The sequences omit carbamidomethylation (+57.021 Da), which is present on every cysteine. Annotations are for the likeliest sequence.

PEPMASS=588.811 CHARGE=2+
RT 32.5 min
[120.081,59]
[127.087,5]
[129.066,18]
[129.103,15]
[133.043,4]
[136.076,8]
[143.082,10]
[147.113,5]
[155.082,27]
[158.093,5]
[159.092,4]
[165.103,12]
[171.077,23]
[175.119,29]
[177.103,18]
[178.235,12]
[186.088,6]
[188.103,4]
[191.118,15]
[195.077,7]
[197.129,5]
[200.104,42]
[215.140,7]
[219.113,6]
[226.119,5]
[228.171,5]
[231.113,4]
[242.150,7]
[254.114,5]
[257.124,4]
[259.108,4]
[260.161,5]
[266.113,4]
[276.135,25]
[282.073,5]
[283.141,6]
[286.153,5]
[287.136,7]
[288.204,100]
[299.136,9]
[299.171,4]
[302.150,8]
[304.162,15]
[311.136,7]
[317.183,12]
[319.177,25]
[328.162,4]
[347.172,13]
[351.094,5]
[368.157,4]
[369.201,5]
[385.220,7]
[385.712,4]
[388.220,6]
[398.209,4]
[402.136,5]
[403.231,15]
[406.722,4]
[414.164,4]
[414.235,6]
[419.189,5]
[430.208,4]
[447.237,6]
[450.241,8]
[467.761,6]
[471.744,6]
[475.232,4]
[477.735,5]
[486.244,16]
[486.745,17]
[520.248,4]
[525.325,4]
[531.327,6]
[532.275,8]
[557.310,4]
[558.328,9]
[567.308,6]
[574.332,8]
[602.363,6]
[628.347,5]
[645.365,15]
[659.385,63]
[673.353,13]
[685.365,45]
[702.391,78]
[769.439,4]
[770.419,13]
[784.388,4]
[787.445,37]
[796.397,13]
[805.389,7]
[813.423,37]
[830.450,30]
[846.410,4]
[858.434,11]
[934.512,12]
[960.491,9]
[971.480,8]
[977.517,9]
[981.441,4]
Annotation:
288.204 → y2
702.391 → y6
120.081 → F immonium
685.365 → y6-NH3
200.104 → b3
813.423 → y7-NH3
830.450 → y7
175.119 → y1
276.135 → internal FQ
319.177 → a4
129.066 → b2
645.365 → y5
191.118 → internal AF-CO
403.231 → y3
347.172 → b4
977.517 → y8
960.491 → y8-NH3
574.332 → y4
287.136 → internal K[Carbamyl]D
385.220 → y3-H2O
219.113 → internal AF
447.237 → a5
186.088 → internal QG
628.347 → y5-NH3
158.093 → y1-NH3
257.124 → internal QGA
475.232 → b5
406.722 → y7-H2O++
557.310 → y4-NH3
Possible sequences:
1) AGAFQGAK[Carbamyl]DLR | highly likely, 90%
Calculated mass: 1175.6047 Da
Protein match: Chondroadherin (CHAD, O15335)
Taxon: Homo sapiens
Precursor neutral mass: 1175.607 Da

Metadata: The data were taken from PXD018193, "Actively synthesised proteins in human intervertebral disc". Species of origin: Homo sapiens. The enzyme used for digestion was trypsin. How were the spectra acquired? On Orbitrap Fusion Lumos, using HCD.